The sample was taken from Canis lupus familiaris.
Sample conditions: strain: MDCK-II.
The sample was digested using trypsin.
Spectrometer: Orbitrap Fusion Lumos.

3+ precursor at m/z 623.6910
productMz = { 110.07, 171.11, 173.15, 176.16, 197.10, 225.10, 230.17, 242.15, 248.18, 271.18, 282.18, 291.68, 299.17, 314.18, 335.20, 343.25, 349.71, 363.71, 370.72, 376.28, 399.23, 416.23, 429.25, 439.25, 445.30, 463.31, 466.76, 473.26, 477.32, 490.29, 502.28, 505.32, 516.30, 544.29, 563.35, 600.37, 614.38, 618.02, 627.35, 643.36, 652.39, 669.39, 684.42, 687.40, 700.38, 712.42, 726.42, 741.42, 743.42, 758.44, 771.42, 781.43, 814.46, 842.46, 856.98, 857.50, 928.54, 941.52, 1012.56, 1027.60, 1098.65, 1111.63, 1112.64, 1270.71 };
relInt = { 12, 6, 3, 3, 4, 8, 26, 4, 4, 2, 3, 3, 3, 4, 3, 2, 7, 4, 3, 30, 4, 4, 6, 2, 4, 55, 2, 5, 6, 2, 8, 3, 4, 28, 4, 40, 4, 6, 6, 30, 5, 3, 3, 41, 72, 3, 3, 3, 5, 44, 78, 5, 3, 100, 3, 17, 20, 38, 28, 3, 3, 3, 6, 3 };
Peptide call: [TMT6plex]-DAGAVGAAVAVASHSK[TMT6plex] [99%]
Molecular formula: C75[13C]8H139N21[15N]2O25
Matched intensity: 86%
Cleavages seen: 14 of 15
Order not shown by the fragments: D1-A2
What each peak is:
ion	m/z
imm. H	110.07
AV internal	171.11
SH-CO internal	197.10
SH internal	225.10
whole tag	230.17
AAV internal	242.15
y(3)-H2O²⁺	291.68
AGAV internal	299.17
y(4)-H2O²⁺	335.20
y(5)-H2O²⁺	370.72
y(1)	376.28
b(2)	416.23
y(6)²⁺	429.25
y(2)-H2O	445.30
y(2)	463.31
b(3)	473.26
a(4)	516.30
b(4)	544.29
y(3)	600.37
b(5)	643.36
y(4)-H2O	669.39
y(4)	687.40
b(6)	700.38
a(7)	743.42
y(5)	758.44
b(7)	771.42
a(8)	814.46
b(8)	842.46
y(6)	857.50
y(7)	928.54
b(9)	941.52
b(10)	1012.56
y(9)	1098.65
b(11)	1111.63